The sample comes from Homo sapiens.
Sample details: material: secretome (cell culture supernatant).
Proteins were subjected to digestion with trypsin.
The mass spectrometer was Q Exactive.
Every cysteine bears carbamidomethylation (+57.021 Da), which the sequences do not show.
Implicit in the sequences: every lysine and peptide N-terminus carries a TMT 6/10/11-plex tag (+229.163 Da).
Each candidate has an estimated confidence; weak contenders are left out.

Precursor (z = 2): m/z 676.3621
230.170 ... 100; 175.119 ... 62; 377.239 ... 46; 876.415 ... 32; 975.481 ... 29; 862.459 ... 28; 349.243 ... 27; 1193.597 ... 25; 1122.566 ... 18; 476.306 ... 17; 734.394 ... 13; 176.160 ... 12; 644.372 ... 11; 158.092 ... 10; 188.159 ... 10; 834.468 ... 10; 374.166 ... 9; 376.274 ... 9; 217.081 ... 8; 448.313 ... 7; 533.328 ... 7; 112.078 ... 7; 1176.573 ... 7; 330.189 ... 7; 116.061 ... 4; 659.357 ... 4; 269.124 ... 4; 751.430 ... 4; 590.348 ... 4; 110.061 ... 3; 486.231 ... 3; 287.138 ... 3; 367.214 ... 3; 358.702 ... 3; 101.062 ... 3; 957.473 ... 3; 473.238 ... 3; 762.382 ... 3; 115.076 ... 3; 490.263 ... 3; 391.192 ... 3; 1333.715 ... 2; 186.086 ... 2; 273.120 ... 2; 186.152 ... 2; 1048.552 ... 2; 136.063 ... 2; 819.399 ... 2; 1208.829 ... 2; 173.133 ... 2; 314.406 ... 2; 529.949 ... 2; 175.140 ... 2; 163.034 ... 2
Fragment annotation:
230.170 → cleaved tag
175.119 → y1
377.239 → b1
876.415 → y9
975.481 → y10
862.459 → b7
349.243 → a1
476.306 → b2
734.394 → b6
158.092 → y1-NH3
834.468 → a7
374.166 → y3-NH3
217.081 → int SE
448.313 → a2
533.328 → b3
590.348 → b4
287.138 → y2-NH3
957.473 → y10-H2O
473.238 → y4-NH3
762.382 → y7
490.263 → y4
391.192 → y3
186.086 → int GQ
273.120 → int SGQ
1048.552 → b9
819.399 → y8
Proposed peptides:
* FVGGSGQVSER | 99%
PTMs: only the fixed ones
Elemental formula: C55[13C]4H95N16[15N]O19
Theoretical neutral mass: 1350.7095 Da
Mass error: +0.1 ppm
Matched intensity: 73%
Bond coverage: 9 of 10
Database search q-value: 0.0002
Measured neutral mass: 1350.710 Da
Order taken from the database: S5-G6